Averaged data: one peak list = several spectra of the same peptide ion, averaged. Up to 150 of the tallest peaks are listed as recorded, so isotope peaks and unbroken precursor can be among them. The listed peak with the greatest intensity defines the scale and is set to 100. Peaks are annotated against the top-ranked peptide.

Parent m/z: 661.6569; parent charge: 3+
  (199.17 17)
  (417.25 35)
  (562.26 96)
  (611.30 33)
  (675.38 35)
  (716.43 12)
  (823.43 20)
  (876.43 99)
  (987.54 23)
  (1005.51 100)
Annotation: b4 = 417.25, y5 = 562.26, y6 = 675.38, y8 = 876.43, y9-H2O = 987.54, y9 = 1005.51
Peptide: MMPGYVSVLESNLTAQDK (fairly confident, 90%)
Chemical formula: C85H139N21O29S2 | Intensity explained: 83% | Backbone bonds with an ion: 5 of 17 | Protein: Aerobic respiration control sensor protein ArcB (arcB, P0AEC3) | Protein positions: 692-709 | Residues the ladder does not order: M1-G4, Y5-L9, S11-N12, T14-K18

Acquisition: Derived from Escherichia coli. The method of fragmentation was HCD. Fragment masses are of low resolution, good to about 0.5 m/z.